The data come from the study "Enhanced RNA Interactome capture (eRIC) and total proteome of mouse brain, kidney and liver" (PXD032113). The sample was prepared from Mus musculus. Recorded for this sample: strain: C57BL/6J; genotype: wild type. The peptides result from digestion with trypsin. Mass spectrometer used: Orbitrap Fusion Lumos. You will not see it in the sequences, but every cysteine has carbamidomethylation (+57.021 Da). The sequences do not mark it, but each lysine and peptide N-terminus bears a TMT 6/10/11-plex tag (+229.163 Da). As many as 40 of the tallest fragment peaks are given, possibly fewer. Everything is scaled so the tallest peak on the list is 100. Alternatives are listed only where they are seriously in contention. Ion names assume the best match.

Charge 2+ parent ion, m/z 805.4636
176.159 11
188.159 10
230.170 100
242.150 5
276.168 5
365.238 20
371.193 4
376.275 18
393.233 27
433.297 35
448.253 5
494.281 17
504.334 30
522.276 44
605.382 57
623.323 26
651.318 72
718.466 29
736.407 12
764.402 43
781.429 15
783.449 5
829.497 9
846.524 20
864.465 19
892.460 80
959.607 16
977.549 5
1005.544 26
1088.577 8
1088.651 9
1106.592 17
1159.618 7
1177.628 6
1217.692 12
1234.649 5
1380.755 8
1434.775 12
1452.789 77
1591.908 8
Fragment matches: y1 at 376.28, y2 at 433.30, y3 at 504.33, y4 at 605.38, y5 at 718.47, y6 at 846.52, y7 at 959.61, y8 at 1088.65, y9 at 1217.69, b1 at 393.23, b2 at 522.28, b3 at 651.32, b4 at 764.40, b5 at 892.46, b6 at 1005.54, b7 at 1106.59, b8 at 1177.63, b9 at 1234.65, y6-NH3 at 829.50, b7-H2O at 1088.58, b8-H2O at 1159.62, a1 at 365.24, a2 at 494.28, a3 at 623.32, a4 at 736.41, a5 at 864.47, a6 at 977.55, int. LQ at 242.15, int. ELQ at 371.19, whole tag at 230.17
Proposed peptide: YEELQITAGK
ID confidence: 99%
Formula: C67[13C]8H122N14[15N]2O22
Calculated monoisotopic mass: 1608.9129 Da
Share of listed intensity explained: 83%
Bonds covered: 9 of 9
Measured neutral mass: 1608.913 Da